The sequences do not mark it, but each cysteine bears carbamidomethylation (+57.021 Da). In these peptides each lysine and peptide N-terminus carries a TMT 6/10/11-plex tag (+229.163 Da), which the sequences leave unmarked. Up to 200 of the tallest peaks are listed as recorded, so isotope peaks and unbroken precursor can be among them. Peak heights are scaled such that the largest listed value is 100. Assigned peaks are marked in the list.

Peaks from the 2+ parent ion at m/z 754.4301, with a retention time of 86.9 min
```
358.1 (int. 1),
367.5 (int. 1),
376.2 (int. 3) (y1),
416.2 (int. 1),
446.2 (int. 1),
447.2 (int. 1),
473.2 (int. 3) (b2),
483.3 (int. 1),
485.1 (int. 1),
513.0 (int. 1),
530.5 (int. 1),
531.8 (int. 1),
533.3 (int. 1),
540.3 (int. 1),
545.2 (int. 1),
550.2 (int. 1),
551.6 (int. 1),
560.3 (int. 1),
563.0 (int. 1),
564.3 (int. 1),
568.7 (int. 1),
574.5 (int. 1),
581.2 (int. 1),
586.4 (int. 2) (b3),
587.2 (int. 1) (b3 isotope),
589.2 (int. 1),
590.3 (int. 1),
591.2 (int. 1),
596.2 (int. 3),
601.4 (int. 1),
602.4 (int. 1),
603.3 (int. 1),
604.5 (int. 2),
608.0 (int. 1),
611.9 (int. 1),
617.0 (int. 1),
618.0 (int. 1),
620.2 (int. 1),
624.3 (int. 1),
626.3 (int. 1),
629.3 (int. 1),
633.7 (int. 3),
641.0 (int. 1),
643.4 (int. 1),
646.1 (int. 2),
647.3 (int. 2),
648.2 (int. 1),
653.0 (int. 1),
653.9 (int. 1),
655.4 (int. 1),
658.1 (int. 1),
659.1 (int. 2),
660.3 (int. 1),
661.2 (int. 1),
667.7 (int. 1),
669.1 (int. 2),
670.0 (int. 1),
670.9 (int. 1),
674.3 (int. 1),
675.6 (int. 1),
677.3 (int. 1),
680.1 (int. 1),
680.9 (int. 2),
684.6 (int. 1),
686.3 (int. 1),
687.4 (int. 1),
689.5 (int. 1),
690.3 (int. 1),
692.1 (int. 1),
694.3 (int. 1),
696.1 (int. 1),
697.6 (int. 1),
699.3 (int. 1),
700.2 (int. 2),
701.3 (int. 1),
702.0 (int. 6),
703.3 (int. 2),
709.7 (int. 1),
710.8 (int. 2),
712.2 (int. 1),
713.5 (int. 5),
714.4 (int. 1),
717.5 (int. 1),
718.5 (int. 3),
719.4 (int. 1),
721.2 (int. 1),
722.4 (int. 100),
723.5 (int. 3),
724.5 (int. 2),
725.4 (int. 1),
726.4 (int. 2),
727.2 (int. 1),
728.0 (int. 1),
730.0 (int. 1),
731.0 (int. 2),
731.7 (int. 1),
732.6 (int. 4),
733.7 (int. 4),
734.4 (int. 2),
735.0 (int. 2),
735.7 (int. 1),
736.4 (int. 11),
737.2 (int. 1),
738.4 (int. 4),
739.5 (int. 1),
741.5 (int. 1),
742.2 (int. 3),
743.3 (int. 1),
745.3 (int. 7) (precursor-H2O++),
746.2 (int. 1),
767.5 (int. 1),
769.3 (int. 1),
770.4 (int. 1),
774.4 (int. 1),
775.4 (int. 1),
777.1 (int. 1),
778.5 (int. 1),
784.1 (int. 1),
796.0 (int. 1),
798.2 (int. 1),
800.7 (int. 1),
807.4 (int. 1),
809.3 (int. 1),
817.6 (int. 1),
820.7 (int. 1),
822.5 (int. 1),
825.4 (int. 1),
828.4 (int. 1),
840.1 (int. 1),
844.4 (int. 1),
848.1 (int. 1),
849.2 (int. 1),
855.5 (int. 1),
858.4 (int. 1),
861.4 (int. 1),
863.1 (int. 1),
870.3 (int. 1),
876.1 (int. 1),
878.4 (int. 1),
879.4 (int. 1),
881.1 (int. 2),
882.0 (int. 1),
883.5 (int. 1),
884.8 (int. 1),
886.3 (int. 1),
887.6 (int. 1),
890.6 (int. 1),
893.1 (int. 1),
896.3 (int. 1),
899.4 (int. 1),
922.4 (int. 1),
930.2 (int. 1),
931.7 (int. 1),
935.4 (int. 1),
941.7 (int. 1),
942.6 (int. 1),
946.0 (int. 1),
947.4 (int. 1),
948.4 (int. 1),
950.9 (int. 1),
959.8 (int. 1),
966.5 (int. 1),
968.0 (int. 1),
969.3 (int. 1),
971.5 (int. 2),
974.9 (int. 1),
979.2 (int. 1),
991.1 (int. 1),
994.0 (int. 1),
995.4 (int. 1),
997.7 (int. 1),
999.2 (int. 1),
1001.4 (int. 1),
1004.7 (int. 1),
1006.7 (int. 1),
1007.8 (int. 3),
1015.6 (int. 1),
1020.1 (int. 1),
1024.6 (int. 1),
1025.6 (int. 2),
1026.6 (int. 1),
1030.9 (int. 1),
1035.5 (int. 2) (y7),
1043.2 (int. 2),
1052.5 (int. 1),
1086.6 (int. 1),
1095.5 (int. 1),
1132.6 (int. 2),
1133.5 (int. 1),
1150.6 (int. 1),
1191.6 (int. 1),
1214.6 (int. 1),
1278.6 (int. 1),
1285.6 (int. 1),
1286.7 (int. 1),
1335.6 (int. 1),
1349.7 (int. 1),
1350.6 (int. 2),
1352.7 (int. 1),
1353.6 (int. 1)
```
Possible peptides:
* QDLM[+15.9949]QSLAK (confidence 0.90)
Calculated monoisotopic mass: 1506.8482 Da; Share of listed intensity explained: 5%; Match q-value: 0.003; Source protein: Protein WWC2 (Wwc2, Q6NXJ0); Residues: 240-248; Taxon: Mus musculus; Order not fixed by the main ion series: Q1-D2, M4-A8

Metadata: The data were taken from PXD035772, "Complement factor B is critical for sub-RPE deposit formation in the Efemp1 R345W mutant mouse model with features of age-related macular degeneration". Derived from Mus musculus. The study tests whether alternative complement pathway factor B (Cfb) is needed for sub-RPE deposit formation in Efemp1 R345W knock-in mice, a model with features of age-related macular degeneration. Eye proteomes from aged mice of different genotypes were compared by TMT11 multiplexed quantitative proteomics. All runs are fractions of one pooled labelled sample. The protease here was trypsin. Peptides were fragmented with CID and the spectra were recorded on Orbitrap Fusion Lumos. Low-resolution MS/MS; allow 0.5 m/z on fragment masses.